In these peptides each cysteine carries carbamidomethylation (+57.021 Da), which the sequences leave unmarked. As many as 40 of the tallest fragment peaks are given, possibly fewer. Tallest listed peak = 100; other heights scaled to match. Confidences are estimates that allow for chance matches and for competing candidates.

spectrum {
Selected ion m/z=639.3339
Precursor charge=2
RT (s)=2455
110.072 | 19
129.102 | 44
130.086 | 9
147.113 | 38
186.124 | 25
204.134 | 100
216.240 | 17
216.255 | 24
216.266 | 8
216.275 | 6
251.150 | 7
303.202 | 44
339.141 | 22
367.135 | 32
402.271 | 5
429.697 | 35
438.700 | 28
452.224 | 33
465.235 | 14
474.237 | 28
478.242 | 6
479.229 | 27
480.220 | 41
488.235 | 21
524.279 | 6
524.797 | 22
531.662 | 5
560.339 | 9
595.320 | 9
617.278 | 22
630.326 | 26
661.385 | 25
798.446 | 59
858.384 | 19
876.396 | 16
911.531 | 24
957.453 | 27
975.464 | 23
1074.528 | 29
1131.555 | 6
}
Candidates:
  GGDHLHTGTVVGK [high, 99%]
Modified residues: none | Molecular formula: C54H88N18O18 | Mass error: +0.7 ppm | Intensity explained: 87% | Bond coverage: 9 of 12 | Observed mass: 1276.653 Da | Order not fixed by the main ion series: G1-D3, G8-T9
Interpreted peaks: immonium H 110.072; y1-H2O 129.102; y1-NH3 130.086; y1 147.113; y2-H2O 186.124; y2 204.134; int. HL 251.150; y3 303.202; a4 339.141; b4 367.135; y4 402.271; b9-H2O 2+ 429.697; b9 2+ 438.700; a5 452.224; b10-H2O 2+ 479.229; b5 480.220; b10 2+ 488.235; y10 2+ 524.797; y6 560.339; b6 617.278; precursor-H2O 2+ 630.326; y7 661.385; y8 798.446; b9-H2O 858.384; b9 876.396; y9 911.531; b10-H2O 957.453; b10 975.464; b11 1074.528; b12 1131.555

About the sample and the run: Conditions of this sample: organism: microbial mat metagenome (Epsilon- and Gammaproteobacteria); material: filamentous microbial biofilm; setting: shallow-water marine gas vent, about 3 m depth; extract: total protein, Laemmli buffer and urea, in-gel trypsin digest; method: label-free nanoLC-MS/MS, C18, Q Exactive HF, data-dependent acquisition. Proteolytic enzyme: trypsin.